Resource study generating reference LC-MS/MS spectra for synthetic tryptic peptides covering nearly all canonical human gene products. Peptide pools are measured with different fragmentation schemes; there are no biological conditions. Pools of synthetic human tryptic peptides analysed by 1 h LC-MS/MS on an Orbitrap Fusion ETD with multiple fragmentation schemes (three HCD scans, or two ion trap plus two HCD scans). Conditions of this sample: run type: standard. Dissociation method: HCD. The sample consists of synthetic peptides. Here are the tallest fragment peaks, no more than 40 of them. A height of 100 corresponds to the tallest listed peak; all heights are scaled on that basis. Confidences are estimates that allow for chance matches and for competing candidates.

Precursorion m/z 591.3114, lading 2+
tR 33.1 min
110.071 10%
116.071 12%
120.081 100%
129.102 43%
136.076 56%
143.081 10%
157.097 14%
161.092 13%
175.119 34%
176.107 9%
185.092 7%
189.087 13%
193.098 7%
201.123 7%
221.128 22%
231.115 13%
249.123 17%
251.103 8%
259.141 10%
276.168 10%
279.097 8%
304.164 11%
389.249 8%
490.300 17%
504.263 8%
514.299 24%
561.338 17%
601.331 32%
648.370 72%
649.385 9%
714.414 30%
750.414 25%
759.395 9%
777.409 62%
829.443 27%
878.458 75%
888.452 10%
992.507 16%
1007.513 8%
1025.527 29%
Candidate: GVFTESATLTR
Posterior probability: 0.99
Not ruled out: none
PTMs: none | Chemical formula: C51H84N14O18
Fragment ions: Imm-F 120.081; a2 129.102; b2 157.097; y1 175.119; FT-CO internal 221.128; FT-H2O internal 231.115; FT internal 249.123; y2-NH3 259.141; y2 276.168; b3 304.164; y3 389.249; y4 490.300; y9-H2O(2+) 504.263; y5 561.338; y6 648.370; y7-H2O 759.395; y7 777.409; y8 878.458; b9-H2O 888.452; b10 1007.513; y9 1025.527
Further peaks fit a co-eluting peptide: STYDLSPIER [z=2] - b2 189.087; y4 514.299; y5 601.331; y6 714.414; y7 829.443; y8 992.507